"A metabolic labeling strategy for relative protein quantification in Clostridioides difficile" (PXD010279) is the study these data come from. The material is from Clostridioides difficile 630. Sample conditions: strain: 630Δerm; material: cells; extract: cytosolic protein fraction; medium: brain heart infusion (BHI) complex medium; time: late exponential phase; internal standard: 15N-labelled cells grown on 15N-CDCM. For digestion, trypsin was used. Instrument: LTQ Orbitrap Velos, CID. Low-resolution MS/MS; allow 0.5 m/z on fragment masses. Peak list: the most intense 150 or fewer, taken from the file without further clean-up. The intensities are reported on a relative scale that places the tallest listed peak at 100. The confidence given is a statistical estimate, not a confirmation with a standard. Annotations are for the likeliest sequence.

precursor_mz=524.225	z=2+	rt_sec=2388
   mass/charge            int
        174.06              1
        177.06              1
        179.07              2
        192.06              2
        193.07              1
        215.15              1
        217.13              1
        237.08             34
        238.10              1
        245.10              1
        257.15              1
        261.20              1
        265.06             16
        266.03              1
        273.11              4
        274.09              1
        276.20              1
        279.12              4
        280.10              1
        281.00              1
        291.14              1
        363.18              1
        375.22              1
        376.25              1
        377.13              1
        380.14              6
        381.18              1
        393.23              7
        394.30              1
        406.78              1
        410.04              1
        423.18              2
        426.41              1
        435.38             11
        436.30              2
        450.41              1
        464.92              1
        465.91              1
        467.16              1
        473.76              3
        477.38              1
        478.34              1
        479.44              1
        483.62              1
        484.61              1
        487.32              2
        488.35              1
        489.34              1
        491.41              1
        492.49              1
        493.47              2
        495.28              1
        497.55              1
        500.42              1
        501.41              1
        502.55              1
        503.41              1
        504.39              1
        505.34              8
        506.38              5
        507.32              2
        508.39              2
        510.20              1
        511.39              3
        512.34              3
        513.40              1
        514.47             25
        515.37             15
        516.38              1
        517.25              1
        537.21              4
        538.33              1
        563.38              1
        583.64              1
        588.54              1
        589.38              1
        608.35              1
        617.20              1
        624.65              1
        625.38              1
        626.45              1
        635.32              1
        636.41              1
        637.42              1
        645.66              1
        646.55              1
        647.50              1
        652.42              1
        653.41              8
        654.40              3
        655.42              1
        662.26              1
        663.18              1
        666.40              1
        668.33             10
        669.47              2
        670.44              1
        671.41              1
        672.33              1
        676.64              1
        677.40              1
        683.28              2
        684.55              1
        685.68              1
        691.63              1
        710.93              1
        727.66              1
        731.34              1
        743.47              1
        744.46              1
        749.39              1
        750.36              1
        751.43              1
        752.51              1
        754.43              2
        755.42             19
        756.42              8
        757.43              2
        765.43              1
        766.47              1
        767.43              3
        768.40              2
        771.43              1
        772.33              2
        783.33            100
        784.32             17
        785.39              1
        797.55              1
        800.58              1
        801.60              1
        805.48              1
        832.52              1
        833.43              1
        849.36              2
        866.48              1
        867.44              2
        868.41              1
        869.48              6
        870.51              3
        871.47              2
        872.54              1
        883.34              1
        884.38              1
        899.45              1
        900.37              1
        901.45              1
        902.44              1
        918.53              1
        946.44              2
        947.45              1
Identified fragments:
423.18 → y3
537.21 → y4
668.33 → y5
783.33 → y6
946.44 → y7
473.76 → y7(2+)
265.06 → b2
380.14 → b3
237.08 → a2
381.18 → b3 13C
538.33 → y4 13C
669.47 → y5 13C
784.32 → y6 13C
947.45 → y7 13C
Best hit: TYDMNFEK (prob. 99%)
Modifications: none; Theoretical neutral mass: 1046.4379 Da; Protein match: Aminotransferase (aspB, Q18BK6); Location: 81-88; Species: Clostridioides difficile; Observed mass: 1046.435 Da; Residues the ladder does not order: F6-K8